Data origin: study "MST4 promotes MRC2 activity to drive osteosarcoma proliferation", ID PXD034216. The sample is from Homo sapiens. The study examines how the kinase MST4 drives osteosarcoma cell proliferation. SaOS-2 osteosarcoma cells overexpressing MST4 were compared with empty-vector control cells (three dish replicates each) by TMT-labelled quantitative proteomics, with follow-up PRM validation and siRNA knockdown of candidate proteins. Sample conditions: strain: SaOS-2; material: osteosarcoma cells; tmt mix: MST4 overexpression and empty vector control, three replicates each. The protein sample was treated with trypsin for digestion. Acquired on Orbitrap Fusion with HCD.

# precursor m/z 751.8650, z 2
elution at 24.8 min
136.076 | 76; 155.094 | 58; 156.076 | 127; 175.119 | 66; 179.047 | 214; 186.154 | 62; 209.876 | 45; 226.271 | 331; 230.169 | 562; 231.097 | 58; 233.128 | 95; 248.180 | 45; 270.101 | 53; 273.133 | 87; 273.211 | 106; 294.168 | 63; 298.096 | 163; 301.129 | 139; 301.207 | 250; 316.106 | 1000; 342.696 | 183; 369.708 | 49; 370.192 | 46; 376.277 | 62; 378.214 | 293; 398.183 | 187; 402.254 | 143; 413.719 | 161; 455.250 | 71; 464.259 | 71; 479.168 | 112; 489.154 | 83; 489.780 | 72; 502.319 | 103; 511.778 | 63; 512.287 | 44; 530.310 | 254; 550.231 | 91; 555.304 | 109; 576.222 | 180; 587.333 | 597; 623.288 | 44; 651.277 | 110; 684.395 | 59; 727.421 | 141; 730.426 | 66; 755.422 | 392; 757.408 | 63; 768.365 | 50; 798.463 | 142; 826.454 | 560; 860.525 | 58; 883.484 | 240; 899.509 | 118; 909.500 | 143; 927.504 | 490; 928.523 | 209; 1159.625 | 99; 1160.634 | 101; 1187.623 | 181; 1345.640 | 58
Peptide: [TMT6plex]-ATQGPAATPYHC[Carbamidomethyl] - firm, 99%
Elemental formula: C62[13C]4H100N17[15N]O20S
Mass error: -2.1 ppm
Matched intensity: 65%
Protein match: Large ribosomal subunit protein uL4m (MRPL4, Q9BYD3)
Species: Homo sapiens
Precursor neutral mass: 1501.715 Da
Cleavage: one end was not made by the enzyme
Order taken from the database: none
Peak annotations:
136.076 | 76 imm Y; 155.094 | 58 ?; 156.076 | 127 ?; 175.119 | 66 ?; 179.047 | 214 y1; 186.154 | 62 ?; 209.876 | 45 ?; 226.271 | 331 ?; 230.169 | 562 cleaved tag; 231.097 | 58 ?; 233.128 | 95 ?; 248.180 | 45 ?; 270.101 | 53 ?; 273.133 | 87 int(YH-CO); 273.211 | 106 a1; 294.168 | 63 ?; 298.096 | 163 y2-H2O; 301.129 | 139 int(YH); 301.207 | 250 b1; 316.106 | 1000 y2; 342.696 | 183 ?; 369.708 | 49 ?; 370.192 | 46 ?; 376.277 | 62 ?; 378.214 | 293 ?; 398.183 | 187 int(PYH); 402.254 | 143 b2; 413.719 | 161 ?; 455.250 | 71 ?; 464.259 | 71 ?; 479.168 | 112 y3; 489.154 | 83 ?; 489.780 | 72 ?; 502.319 | 103 a3; 511.778 | 63 ?; 512.287 | 44 ?; 530.310 | 254 b3; 550.231 | 91 ?; 555.304 | 109 ?; 576.222 | 180 y4; 587.333 | 597 b4; 623.288 | 44 ?; 651.277 | 110 ?; 684.395 | 59 b5; 727.421 | 141 ?; 730.426 | 66 ?; 755.422 | 392 b6; 757.408 | 63 ?; 768.365 | 50 ?; 798.463 | 142 a7; 826.454 | 560 b7; 860.525 | 58 ?; 883.484 | 240 ?; 899.509 | 118 a8; 909.500 | 143 b8-H2O; 927.504 | 490 b8; 928.523 | 209 ?; 1159.625 | 99 a10; 1160.634 | 101 a10 13C; 1187.623 | 181 b10; 1345.640 | 58 ?